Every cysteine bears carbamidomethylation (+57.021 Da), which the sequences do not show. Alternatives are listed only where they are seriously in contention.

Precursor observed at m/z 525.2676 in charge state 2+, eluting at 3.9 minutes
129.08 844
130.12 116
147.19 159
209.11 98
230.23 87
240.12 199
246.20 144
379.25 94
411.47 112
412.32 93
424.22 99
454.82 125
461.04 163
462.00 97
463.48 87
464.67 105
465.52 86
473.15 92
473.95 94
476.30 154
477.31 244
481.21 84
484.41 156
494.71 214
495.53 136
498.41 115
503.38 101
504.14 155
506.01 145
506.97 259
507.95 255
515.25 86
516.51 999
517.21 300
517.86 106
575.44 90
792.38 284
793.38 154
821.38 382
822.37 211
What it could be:
1. EKGCVTEVK, probability 0.99
PTMs: only the fixed ones
Molecular formula: C43H76N12O16S
Calculated monoisotopic mass: 1048.5223 Da
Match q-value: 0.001
From protein: Cathepsin S (CTSS, P25774)
Position in protein: 123-131
Order not shown by the fragments: G3-C4, T6-E7
Assignments:
* 516.51 = precursor-H2O++
* 129.08 = y1-H2O
* 792.38 = y7
* 240.12 = b2-H2O
* 461.04 = y8++
* 147.19 = y1
* 476.30 = y4
* 793.38 = y7 13C
* 246.20 = y2
* 575.44 = y5
* 230.23 = a2

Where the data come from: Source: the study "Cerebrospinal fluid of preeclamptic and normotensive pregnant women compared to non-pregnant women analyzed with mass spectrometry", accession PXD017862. The sample was sourced from Homo sapiens. Sample conditions: material: cerebrospinal fluid. The proteins had been digested by trypsin. Measurements were performed with Orbitrap Fusion Lumos as the instrument. The fragment scans are low resolution (about ±0.5 m/z).